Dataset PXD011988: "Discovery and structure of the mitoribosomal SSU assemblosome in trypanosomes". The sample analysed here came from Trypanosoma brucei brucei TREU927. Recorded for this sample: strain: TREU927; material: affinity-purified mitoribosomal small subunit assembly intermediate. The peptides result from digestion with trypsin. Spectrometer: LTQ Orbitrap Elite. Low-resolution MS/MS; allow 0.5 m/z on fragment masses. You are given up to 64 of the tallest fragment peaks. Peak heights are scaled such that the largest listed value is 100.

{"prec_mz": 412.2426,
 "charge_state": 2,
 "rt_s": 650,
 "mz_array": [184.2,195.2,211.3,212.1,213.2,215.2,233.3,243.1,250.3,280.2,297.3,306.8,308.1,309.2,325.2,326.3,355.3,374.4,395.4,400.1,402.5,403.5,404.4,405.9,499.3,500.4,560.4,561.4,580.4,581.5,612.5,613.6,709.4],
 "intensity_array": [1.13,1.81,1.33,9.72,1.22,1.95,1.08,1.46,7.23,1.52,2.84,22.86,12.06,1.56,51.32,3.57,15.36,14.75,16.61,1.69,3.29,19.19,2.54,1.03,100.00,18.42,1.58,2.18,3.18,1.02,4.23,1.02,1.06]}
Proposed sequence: NPIPINR (98%)
Modifications: none
Monoisotopic mass: 822.4712 Da
Mass error: -0.7 ppm
Share of listed intensity explained: 81%
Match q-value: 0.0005
Source protein: Large ribosomal subunit protein uL4m (Tb11.02.3810, Q385G8)
Observed mass: 822.471 Da
Stretches of unproven order: I5-R7
Ions assigned: y3 = 402.5; y4 = 499.3; y4^2 = 250.3; y5 = 612.5; y5^2 = 306.8; y6^2 = 355.3; b2 = 212.1; b3 = 325.2; b3-17 = 308.1; a3 = 297.3; precursor-18^2 = 403.5; y4 13C = 500.4; y5 13C = 613.6